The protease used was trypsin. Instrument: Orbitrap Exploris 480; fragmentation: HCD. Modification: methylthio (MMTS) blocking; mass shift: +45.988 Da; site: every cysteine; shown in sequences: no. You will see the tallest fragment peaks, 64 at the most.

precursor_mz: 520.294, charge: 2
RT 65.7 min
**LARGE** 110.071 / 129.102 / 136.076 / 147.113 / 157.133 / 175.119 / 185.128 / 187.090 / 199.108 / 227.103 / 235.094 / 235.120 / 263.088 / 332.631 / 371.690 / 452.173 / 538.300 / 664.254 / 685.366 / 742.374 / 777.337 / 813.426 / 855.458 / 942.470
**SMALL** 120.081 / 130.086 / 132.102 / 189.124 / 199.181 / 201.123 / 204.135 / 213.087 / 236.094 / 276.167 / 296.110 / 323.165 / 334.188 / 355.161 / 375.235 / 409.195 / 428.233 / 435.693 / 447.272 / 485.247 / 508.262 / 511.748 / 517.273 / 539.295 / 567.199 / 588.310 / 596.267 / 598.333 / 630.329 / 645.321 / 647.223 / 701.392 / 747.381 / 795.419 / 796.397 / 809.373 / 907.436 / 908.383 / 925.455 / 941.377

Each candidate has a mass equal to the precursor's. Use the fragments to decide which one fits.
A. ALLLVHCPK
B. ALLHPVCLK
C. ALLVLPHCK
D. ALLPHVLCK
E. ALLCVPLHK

D
b and y ions matched: 6 for A, 8 for B, 7 for C, 11 for D and 6 for E.

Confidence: 99%
Fragment assignments: 147.11: y1+ +K, 296.11: y2+ +C, 409.20: y3+ +L, 508.26: y4+ +V, 645.32: y5+ +H, 323.17: y5++, 742.37: y6+ +P, 371.69: y6++, 855.46: y7+ +L, 428.23: y7++, 185.13: b2+ +AL, 129.10: y1-H2O+, 130.09: y1-NH3+, 157.13: a2+, 334.19: int. PHV, 447.27: int. LPHV, 596.27: int. PHVLC, 110.07: imm. H